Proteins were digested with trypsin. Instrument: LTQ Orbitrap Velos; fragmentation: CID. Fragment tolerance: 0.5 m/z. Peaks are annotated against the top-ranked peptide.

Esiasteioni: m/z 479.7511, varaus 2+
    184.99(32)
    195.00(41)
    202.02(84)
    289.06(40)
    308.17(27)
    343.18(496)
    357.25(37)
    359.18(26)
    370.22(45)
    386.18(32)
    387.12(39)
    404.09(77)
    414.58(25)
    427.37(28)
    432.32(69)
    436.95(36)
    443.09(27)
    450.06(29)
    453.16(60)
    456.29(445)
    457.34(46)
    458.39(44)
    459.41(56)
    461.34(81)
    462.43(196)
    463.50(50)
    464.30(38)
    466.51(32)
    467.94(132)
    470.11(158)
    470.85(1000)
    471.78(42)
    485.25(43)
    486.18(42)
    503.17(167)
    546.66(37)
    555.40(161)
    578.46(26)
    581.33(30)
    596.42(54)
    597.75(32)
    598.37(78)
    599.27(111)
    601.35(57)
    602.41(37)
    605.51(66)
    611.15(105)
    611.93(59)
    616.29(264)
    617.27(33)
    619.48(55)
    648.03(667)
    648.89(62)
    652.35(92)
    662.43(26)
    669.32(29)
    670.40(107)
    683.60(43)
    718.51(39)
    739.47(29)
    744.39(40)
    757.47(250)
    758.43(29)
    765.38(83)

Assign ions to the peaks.
y3 +PAR 343.18 | y4 +I 456.29 | y5 +V 555.40 | y6 +D 670.40 | y7 +S 757.47 | b2 +SN 202.02 | b3 +S 289.06 | b4 +D 404.09 | b5 +V 503.17 | b6 +I 616.29 | y6-H2O 652.35 | y7-H2O 739.47 | b2-NH3 184.99 | b4-H2O 386.18 | b4-NH3 387.12 | b5-H2O 485.25 | b6-H2O 598.37 | b6-NH3 599.27 | prec-H2O++ 470.85 | y4 iso1 457.34 | b6 iso1 617.27 | y7 iso1 758.43

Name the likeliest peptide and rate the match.
SNSDVIPAR (very high)

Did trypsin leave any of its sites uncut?
It has none.

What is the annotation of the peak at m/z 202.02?
At m/z 202.02: b2, corresponding to the first 2 residues (SN), charge 1+.